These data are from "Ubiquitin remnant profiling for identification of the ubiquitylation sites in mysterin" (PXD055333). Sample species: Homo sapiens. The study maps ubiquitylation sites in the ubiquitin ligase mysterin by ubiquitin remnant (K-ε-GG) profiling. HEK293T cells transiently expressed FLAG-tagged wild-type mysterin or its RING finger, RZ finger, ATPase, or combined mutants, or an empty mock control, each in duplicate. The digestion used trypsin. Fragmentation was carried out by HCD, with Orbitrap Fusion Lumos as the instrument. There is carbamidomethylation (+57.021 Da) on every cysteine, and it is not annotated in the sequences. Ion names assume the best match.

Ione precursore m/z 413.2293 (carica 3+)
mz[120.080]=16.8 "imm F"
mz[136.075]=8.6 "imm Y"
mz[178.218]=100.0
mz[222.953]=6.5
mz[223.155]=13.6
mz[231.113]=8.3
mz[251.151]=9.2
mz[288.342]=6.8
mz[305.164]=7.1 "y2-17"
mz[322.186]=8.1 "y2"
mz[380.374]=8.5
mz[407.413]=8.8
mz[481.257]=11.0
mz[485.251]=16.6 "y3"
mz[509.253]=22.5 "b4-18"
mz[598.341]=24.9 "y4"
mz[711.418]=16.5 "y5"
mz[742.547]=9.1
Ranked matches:
- EFIHILYFR: 0.99
Formula: C62H88N14O13; Theoretical neutral mass: 1236.6655 Da; Share of listed intensity explained: 40%; Bond coverage: 4 of 8; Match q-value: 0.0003; Observed mass: 1236.666 Da; Order taken from the database: E1-H4, F8-R9